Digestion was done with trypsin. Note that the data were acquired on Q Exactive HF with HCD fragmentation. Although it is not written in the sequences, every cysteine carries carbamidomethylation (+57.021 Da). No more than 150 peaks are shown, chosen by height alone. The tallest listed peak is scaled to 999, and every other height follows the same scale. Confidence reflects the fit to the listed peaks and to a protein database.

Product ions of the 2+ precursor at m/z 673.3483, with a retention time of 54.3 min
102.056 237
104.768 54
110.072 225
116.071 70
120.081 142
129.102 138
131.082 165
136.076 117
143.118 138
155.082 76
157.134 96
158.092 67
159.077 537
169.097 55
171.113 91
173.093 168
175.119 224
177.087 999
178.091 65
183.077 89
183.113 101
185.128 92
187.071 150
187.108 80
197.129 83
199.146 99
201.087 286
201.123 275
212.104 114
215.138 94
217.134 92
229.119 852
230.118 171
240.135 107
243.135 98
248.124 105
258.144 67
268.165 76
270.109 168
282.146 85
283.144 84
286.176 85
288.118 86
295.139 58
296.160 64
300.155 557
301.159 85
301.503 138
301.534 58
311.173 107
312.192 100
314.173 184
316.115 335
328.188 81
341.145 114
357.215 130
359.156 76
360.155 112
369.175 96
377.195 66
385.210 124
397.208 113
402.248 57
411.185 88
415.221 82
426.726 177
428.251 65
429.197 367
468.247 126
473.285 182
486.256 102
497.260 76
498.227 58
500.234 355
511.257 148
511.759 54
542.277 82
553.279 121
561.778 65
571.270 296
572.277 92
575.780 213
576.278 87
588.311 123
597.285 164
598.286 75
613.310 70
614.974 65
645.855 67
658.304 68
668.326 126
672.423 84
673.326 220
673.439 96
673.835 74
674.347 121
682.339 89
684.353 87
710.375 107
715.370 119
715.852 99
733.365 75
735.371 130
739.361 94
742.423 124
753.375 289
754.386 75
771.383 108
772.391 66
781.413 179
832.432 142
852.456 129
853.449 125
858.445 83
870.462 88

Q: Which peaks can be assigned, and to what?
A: y2 +SA 177.087, y3 +A 248.124, y8 733.365, b2 +ID 229.119, b3 +A 300.155, b4 +E 429.197, b5 +L 542.277, b6 +A 613.310, b7 +A 684.353, b8 +S 771.383, b9 +V 870.462, y2-H2O 159.077, y3-H2O 230.118, y4-H2O 359.156, y8-H2O 715.370, b3-H2O 282.146, b4-H2O 411.185, b8-H2O 753.375, b9-H2O 852.456, a2 201.123, int(ASV-H2O) 240.135, int(ASV) 258.144, int(SVV-H2O) 268.165, int(EAS-H2O) 270.109, int(SVV) 286.176, int(EAS) 288.118, int(AEL-H2O) 296.160, int(AEL) 314.173, int(DAE) 316.115, int(VVE) 328.188, int(ASVV) 357.215, int(AELA) 385.210, int(SVVE) 415.221, immonium E 102.056, y2 iso1 178.091, b3 iso1 301.159, b8 iso1 772.391

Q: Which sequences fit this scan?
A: IDAELAASVVEASA (very strong)

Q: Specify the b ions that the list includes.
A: b2, b3, b4, b5, b6, b7, b8 and b9.

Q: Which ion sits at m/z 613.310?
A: For m/z 613.310, the assignment is b6: the first 6 residues (IDAELA), charge 1+.

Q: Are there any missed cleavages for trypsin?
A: None.

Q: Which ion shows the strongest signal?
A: The ion y2 accounts for m/z 177.087: the last 2 residues (SA), charge 1+.